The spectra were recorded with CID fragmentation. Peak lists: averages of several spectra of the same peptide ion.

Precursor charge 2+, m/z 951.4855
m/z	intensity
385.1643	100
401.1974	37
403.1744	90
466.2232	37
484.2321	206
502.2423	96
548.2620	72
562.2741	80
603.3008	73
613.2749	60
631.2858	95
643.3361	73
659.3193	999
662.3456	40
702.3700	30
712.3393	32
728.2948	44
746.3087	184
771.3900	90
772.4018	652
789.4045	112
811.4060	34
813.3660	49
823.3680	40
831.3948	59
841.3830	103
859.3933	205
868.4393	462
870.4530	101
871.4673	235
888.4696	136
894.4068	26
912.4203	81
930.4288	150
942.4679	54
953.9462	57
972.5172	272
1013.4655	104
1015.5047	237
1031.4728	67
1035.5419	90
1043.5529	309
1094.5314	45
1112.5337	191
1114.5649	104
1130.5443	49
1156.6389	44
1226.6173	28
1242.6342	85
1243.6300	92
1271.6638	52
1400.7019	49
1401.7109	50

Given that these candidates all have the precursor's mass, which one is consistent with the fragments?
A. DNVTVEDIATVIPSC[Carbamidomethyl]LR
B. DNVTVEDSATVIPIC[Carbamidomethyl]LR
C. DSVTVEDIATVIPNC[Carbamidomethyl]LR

C

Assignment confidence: 99%
Peak labels: 562.27 is y4; 659.32 is y5; 772.40 is y6; 871.47 is y7; 972.52 is y8; 1043.55 is y9; 1156.64 is y10; 1271.66 is y11; 1400.70 is y12; 403.17 is b4; 502.24 is b5; 631.29 is b6; 746.31 is b7; 859.39 is b8; 930.43 is b9; 1031.47 is b10; 1130.54 is b11; 1243.63 is b12; 385.16 is b4-18; 484.23 is b5-18; 613.27 is b6-18; 728.29 is b7-18; 841.38 is b8-18; 912.42 is b9-18; 1013.47 is b10-18; 1112.53 is b11-18; 831.39 is a8; 942.47 is parent-18^2+; 401.20 is internal-DIAT; 1401.71 is y12 M+1